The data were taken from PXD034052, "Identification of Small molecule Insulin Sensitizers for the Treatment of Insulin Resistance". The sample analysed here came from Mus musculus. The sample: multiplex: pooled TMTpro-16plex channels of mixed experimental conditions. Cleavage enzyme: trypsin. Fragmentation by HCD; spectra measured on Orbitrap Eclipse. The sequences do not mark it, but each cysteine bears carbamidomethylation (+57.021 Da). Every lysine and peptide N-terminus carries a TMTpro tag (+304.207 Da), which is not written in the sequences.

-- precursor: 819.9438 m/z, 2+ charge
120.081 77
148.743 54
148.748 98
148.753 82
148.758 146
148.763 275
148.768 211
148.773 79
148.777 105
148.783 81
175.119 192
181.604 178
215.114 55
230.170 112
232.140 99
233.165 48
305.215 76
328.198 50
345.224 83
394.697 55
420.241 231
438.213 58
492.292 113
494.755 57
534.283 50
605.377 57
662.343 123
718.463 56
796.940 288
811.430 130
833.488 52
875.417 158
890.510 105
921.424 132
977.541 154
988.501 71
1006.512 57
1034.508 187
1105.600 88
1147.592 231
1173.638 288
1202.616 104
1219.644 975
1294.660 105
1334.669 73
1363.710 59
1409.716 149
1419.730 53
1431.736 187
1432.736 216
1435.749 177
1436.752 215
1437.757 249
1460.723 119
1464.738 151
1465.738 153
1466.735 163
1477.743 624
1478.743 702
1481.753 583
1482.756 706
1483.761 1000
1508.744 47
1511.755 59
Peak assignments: y11 = 1219.644, b8 = 1147.592, b1 = 420.241, y1 = 175.119, b7 = 1034.508, y9 = 977.541, b6 = 921.424, prec-17^2 = 811.430, b3 = 662.343, y4 = 492.292, y8 = 890.510, b9 = 1294.660, y11-17 = 1202.616, y2 = 232.140, y10 = 1105.600, y3 = 345.224, immonium F = 120.081, whole tag = 305.215, y5 = 605.377, a7 = 1006.512, y6 = 718.463, y2-17 = 215.114, y7 = 833.488, y3-17 = 328.198, b2 = 534.283
Top candidate: DNQSGS(+27.99)LLFIGR [0.90]
Formula: C65[13C]7H116N18[15N]2O23
Error: +2.0 ppm
Share of listed intensity explained: 31%
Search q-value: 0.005
Protein match: Serpin H1 (Serpinh1, P19324)
Organism: Mus musculus
Measured neutral mass: 1637.873 Da